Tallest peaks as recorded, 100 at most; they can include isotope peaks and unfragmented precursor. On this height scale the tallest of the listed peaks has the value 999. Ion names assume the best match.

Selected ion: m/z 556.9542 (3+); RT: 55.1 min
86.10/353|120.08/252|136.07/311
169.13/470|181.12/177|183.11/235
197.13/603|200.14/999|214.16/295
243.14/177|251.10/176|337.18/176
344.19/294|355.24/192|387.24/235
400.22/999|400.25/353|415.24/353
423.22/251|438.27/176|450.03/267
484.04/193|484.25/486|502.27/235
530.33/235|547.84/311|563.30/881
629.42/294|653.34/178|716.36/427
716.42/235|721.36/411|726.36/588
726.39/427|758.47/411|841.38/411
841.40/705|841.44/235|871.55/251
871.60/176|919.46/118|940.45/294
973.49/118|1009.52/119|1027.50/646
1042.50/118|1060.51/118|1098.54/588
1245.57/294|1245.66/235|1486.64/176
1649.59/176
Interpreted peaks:
120.08: immonium F
136.07: immonium Y
200.14: a2
344.19: internal-PVF
400.22: y3
563.30: y4
721.36: y12^2
726.36: y5
841.38: y6
940.45: y7
1027.50: y8
1098.54: y9
1245.57: y10
ID: NIPVFASVDYYPQR (confidence 0.99)
PTMs: none; Share of listed intensity explained: 40%; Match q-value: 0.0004; Residues the ladder does not order: N1-I2, P3-V4, P12-R14

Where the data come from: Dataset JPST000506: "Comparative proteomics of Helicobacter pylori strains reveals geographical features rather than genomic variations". Conditions of this sample: organism: Helicobacter pylori. Digested with trypsin.